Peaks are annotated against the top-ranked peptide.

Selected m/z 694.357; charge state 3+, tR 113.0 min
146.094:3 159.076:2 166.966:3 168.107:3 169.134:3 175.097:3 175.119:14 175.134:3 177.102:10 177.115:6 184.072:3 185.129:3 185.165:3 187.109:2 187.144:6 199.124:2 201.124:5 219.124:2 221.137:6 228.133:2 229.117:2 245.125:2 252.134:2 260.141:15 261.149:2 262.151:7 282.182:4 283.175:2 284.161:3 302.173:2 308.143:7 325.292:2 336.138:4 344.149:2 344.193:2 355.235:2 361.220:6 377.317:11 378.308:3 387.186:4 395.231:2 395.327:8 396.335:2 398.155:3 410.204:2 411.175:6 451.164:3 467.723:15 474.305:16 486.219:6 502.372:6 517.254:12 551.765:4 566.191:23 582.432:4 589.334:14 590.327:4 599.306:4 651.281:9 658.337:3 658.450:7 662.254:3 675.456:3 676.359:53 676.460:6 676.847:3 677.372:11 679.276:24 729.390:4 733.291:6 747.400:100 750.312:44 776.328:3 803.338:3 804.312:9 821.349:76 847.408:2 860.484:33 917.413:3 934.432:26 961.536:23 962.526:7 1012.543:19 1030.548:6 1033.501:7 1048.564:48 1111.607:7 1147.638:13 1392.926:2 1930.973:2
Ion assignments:
- 159.08: int. AS
- 175.12: y1+
- 185.13: int. IA
- 187.11: int. VS
- 201.12: int. DI-CO
- 229.12: int. DI
- 245.13: y2-NH3+
- 262.15: y2+
- 284.16: int. STI-H2O
- 302.17: int. STI
- 308.14: a2+
- 336.14: b2+
- 344.19: y3-NH3+
- 355.24: int. AALV
- 361.22: y3+
- 387.19: int. IASD
- 451.16: b3+
- 474.31: y4+
- 566.19: b4+
- 589.33: y5+
- 651.28: a5+
- 676.36: y6+
- 679.28: b5+
- 729.39: y7-H2O+
- 747.40: y7+
- 750.31: b6+
- 803.34: b7-H2O+
- 821.35: b7+
- 860.48: y8+
- 934.43: b8+
- 961.54: y9+
- 1030.55: y10-H2O+
- 1033.50: b9+
- 1048.56: y10+
- 1147.64: y11+
Shortlist:
1) FM[Carbamidomethyl]DDIAALVSTIASDIVSR	speculative
2) [Carbamidomethyl]-FMDDIAALVSTIASDIVSR	speculative

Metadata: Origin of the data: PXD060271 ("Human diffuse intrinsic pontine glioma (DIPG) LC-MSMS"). The origin of the sample is Homo sapiens. Sample conditions: material: cells; extract: anti-Flag immunoprecipitation. The digest was prepared with trypsin. The mass spectrometer used was Q Exactive HF, with HCD as the fragmentation method.